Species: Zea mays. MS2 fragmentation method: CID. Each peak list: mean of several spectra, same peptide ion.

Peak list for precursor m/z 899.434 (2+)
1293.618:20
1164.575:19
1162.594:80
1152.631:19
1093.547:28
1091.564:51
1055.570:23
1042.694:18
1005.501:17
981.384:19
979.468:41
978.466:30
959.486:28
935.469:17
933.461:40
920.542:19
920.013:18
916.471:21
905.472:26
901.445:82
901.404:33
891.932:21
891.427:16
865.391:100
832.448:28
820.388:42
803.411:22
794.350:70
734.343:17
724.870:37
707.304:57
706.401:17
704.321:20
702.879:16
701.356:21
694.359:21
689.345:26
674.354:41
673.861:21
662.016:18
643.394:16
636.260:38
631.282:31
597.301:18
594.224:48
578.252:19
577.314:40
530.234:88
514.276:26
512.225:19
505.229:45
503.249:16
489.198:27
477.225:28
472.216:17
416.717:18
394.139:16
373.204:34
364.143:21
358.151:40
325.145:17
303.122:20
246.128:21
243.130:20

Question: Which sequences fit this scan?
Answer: LEDFMALLAYEEPEK
Chance of being right: 0.99

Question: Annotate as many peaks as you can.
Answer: 243.13 = b2, 358.15 = b3, 364.14 = internal-AYE, 373.20 = y3, 394.14 = internal-DFM, 477.23 = a4, 505.23 = b4, 631.28 = y5, 636.26 = b5, 707.30 = b6, 794.35 = y6, 820.39 = b7, 865.39 = y7, 905.47 = a8, 933.46 = b8, 978.47 = y8, 1091.56 = y9, 1162.59 = y10, 1293.62 = y11

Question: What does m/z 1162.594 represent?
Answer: m/z 1162.594 is y10: the last 10 residues (ALLAYEEPEK), charge 1+.

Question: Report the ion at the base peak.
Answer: m/z 865.391 is y7: the last 7 residues (AYEEPEK), charge 1+.

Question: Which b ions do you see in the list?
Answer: b2, b3, b4, b5, b6, b7 and b8.